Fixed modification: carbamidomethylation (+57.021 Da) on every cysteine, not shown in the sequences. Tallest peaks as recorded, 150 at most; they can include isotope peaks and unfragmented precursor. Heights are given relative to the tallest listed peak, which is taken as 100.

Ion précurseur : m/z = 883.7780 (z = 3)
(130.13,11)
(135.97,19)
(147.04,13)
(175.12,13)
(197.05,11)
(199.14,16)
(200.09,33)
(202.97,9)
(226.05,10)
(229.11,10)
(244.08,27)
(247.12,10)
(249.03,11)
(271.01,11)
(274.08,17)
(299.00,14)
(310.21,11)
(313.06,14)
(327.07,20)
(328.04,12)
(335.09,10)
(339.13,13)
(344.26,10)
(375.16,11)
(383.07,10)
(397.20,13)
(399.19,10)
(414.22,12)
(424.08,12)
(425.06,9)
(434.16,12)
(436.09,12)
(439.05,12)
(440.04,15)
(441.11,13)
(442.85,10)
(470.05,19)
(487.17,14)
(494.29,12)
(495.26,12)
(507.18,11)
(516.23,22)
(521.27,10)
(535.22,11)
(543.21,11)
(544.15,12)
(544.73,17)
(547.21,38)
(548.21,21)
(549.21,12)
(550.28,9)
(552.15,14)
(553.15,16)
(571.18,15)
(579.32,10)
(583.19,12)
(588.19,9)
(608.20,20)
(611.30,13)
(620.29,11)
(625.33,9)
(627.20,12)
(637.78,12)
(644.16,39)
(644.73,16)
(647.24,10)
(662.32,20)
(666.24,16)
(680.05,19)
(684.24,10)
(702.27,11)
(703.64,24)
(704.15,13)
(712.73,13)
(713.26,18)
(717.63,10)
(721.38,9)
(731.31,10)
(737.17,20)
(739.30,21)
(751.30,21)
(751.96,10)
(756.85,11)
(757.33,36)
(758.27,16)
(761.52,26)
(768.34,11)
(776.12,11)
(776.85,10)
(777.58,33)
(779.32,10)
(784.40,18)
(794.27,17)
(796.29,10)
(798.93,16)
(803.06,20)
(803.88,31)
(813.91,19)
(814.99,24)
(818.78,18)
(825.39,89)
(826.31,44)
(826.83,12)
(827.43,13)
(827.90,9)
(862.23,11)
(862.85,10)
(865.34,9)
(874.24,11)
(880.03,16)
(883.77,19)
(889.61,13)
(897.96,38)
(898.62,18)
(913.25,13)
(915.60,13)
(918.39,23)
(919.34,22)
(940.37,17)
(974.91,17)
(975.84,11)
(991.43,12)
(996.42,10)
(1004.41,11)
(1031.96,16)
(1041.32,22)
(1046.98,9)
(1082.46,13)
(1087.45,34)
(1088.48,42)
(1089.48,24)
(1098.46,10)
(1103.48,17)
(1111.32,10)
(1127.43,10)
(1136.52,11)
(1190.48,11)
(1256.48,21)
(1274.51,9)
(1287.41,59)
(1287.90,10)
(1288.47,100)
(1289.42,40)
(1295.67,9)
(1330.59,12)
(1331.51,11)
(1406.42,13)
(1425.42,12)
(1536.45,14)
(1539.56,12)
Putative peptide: SGVNETLLLAVQHPGESCPIGDEVK (near certain)
Elemental formula: C113H185N31O40S; Calculated monoisotopic mass: 2648.3116 Da; Species: Trichodesmium erythraeum
Fragment matches:
1287.41	y12
644.16	y12++
547.21	y5
757.33	y7
244.08	b3
918.39	y17++
974.91	y18++
758.27	y7 isotope
487.17	b5
712.73	y13++
147.04	y1
375.16	y3
1004.41	y9
1190.48	y11
226.05	b3-H2O
776.85	y14++
588.19	b6

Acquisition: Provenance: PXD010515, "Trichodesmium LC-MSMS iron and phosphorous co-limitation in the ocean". The sample was taken from Trichodesmium erythraeum IMS101. For digestion, trypsin was used. Spectra were acquired on Orbitrap Fusion. Fragments were measured at unit resolution, so match them within 0.5 m/z.